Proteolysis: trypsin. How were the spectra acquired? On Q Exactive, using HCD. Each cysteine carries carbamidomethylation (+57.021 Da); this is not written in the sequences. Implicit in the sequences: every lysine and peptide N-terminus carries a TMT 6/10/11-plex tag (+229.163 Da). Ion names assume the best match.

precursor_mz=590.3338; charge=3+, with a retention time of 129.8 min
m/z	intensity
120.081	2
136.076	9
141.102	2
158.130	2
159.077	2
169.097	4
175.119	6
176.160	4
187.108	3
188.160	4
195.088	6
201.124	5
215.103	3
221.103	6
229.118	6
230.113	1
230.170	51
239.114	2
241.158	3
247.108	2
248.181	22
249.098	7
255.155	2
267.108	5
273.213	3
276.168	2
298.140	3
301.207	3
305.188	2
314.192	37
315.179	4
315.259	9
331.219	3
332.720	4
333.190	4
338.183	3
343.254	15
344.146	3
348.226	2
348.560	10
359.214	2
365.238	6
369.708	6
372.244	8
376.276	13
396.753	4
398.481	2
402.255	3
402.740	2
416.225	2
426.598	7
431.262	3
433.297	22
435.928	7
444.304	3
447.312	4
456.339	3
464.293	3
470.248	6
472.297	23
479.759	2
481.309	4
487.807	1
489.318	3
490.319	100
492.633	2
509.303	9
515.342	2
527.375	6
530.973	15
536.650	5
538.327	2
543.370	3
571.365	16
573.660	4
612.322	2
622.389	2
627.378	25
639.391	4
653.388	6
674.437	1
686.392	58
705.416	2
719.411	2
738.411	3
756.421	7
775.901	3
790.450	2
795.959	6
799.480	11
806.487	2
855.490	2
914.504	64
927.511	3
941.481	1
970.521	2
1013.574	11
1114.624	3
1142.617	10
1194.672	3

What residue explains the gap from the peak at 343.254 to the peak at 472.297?
The step is 129.043; glutamate (E) has residue mass 129.043 and matches it.

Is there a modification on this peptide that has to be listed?
No, none.

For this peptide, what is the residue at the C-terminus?
The residue is lysine (K).

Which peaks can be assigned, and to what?
376.28 → y1 +K
433.30 → y2 +G
490.32 → y3 +G
627.38 → y4 +H
314.19 → y4 2+
756.42 → y5 +E
855.49 → y6 +V
970.52 → y7 +D
343.25 → b1 +I
472.30 → b2 +E
571.37 → b3 +V
686.39 → b4 +D
799.48 → b5 +I
914.50 → b6 +D
1013.57 → b7 +V
1142.62 → b8 +E
738.41 → y5-H2O
369.71 → y5-H2O 2+
315.26 → a1
444.30 → a2
543.37 → a3
1114.62 → a8
187.11 → internal VD-CO
195.09 → internal HG
201.12 → internal EV-CO
215.10 → internal VD
229.12 → internal EV
239.11 → internal EH-CO
249.10 → internal EH-H2O
267.11 → internal EH
344.15 → internal EVD
230.17 → cleaved tag

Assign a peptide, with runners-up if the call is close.
IEVDIDVEHGGK
Reliability: 99%

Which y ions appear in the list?
y1, y2, y3, y4, y5, y6 and y7.

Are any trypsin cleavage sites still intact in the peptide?
None present.